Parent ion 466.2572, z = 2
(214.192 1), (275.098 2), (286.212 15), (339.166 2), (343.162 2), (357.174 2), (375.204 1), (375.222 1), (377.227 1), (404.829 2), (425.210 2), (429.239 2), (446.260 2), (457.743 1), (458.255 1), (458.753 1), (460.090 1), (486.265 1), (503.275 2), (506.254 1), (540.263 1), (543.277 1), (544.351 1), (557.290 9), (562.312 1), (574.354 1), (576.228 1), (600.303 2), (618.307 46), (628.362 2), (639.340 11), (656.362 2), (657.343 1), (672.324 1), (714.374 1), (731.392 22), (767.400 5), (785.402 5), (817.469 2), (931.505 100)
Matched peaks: 375.222 is y3 +VEK | 503.275 is y4 +Q | 618.307 is y5 +D | 731.392 is y6 +L | 429.239 is b3 +K[Lactyl]LD | 557.290 is b4 +Q | 656.362 is b5 +V | 785.402 is b6 +E | 600.303 is y5-H2O | 714.374 is y6-NH3 | 540.263 is b4-NH3 | 639.340 is b5-NH3 | 767.400 is b6-H2O | 286.212 is a2 | 628.362 is a5 | 457.743 is precursor-NH3++ | 931.505 is precursor | 343.162 is internal DQV | 357.174 is internal LDQ
Call: K[Lactyl]LDQVEK - 75%

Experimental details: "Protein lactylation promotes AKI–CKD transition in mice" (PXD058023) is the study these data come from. Sample origin: Mus musculus. Sample conditions: material: kidney. The proteins were cleaved with trypsin. The spectra were recorded on timsTOF Pro. Where isotope peaks gave a fragment's charge, it was converted to its singly charged m/z.